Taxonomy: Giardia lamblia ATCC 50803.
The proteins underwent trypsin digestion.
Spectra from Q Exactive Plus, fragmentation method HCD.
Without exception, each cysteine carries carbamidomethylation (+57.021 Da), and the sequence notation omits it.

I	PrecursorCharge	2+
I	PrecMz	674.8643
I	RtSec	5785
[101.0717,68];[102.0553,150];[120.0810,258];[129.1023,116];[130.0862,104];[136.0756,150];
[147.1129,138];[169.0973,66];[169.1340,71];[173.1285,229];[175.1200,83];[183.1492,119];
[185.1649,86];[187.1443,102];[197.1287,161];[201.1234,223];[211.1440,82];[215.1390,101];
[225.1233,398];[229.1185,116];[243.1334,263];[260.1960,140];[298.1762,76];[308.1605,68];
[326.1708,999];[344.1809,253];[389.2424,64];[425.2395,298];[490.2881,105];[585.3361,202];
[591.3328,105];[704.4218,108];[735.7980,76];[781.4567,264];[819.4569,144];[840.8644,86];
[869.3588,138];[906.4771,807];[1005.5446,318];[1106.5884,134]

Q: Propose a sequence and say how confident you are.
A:
* (ac)-SLTVSDLTTELK | 0.99

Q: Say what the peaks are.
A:
ion	m/z
b3-18	326.1708
y8	906.4771
b2-18	225.1233
y9	1005.5446
b4-18	425.2395
b2	243.1334
b3	344.1809
TV-28 internal	173.1285
TV internal	201.1234
a1	102.0553
y2	260.1960
y1	147.1129
y10	1106.5884
y1-18	129.1023
DL internal	229.1185
y6	704.4218
y5	591.3328
y4	490.2881
y1-17	130.0862
a2	215.1390
y3	389.2424